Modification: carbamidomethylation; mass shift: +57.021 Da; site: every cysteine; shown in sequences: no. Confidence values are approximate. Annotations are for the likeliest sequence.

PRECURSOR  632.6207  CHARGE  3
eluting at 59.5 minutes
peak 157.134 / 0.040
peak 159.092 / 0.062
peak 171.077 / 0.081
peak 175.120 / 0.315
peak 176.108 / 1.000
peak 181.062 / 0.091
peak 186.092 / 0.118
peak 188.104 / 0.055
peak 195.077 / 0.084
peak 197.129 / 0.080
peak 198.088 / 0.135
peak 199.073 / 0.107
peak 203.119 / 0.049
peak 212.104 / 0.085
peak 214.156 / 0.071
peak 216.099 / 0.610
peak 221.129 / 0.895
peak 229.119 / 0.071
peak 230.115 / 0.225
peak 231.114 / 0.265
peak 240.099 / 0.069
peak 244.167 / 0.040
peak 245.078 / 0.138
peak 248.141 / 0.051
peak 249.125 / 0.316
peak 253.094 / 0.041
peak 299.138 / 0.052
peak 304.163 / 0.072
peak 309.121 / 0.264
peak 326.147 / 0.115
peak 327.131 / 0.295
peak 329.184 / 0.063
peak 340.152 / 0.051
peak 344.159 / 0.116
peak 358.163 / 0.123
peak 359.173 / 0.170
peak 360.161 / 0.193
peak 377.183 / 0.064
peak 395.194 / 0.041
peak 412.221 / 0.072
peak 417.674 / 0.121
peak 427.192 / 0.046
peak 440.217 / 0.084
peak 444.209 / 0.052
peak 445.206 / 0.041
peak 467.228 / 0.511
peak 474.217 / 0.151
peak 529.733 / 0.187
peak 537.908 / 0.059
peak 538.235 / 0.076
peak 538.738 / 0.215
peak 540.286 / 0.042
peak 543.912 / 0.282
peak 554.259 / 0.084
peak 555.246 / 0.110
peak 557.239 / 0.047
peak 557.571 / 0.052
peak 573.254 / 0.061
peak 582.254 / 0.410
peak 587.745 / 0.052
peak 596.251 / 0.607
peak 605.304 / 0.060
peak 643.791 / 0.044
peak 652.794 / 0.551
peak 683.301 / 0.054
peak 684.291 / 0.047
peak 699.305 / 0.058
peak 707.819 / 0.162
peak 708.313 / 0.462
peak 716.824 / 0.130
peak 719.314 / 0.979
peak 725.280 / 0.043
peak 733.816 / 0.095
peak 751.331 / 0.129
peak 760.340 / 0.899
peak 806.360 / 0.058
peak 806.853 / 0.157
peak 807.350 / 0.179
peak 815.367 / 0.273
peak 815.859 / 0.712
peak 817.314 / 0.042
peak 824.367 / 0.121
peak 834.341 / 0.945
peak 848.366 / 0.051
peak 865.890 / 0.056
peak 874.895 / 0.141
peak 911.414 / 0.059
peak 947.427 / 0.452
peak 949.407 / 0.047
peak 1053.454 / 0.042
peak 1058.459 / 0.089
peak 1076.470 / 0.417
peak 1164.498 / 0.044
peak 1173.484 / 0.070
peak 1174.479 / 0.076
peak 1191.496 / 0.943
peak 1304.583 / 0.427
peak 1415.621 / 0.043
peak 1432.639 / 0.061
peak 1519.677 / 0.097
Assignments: y1 (175.120), QS-CO internal (188.104), QS-H2O internal (198.088), TQ-H2O internal (212.104), QS internal (216.099), a2 (221.129), ID internal (229.119), TQ internal (230.115), b2-H2O (231.114), DE internal (245.078), b2 (249.125), DH internal (253.094), y2 (304.163), QSQ-H2O internal (326.147), SQI internal (329.184), IDE-H2O internal (340.152), QSQ internal (344.159), IDE internal (358.163), b3-H2O (359.173), y5 2+ (360.161), b3 (377.183), y6 2+ (417.674), SQID internal (444.209), TQSQ internal (445.206), y3 (467.228), y7 2+ (474.217), y8-H2O 2+ (529.733), y8 2+ (538.738), y4 (582.254), y9 2+ (596.251), y10-H2O 2+ (643.791), y10 2+ (652.794), y11-H2O 2+ (707.819), y11-NH3 2+ (708.313), y11 2+ (716.824), y5 (719.314), y12-H2O 2+ (751.331), y12 2+ (760.340), y13-H2O 2+ (815.367), y13-NH3 2+ (815.859), y6-NH3 (817.314), y13 2+ (824.367), y6 (834.341), y14-H2O 2+ (865.890), y14 2+ (874.895), y7 (947.427), y8-H2O (1058.459), y8 (1076.470), y9-H2O (1173.484), y9-NH3 (1174.479), y9 (1191.496), y10 (1304.583), y11-NH3 (1415.621), y11 (1432.639), y12 (1519.677)
Best hit: FTQSQIDEIDHDYER - 0.99
PTMs: none | Matched intensity: 76% | Cleavages seen: 14 of 14 | Protein match: Receptor-interacting serine/threonine-protein kinase 1 (RIPK1, Q13546)

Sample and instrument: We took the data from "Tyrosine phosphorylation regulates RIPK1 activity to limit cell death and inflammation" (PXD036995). Sample source (organism): Homo sapiens. Anti-Flag immunoprecipitation of overexpressed Flag-RIPK1 from HEK293T cells, SDS-PAGE, gel band excision, reduction/alkylation, in-gel trypsin digestion; nanoLC (EASY-nLC 1000, C18, 60 min) on Orbitrap Fusion, data-dependent acquisition. Conditions of this sample: strain: HEK293T; material: cells; genotype: overexpression of Flag-tagged human RIPK1; treatment: anti-Flag pull-down of Flag-RIPK1; extract: anti-Flag immunoprecipitate, in-gel tryptic digest. Cleavage enzyme: trypsin. Note that the data were acquired on Orbitrap Fusion with HCD fragmentation.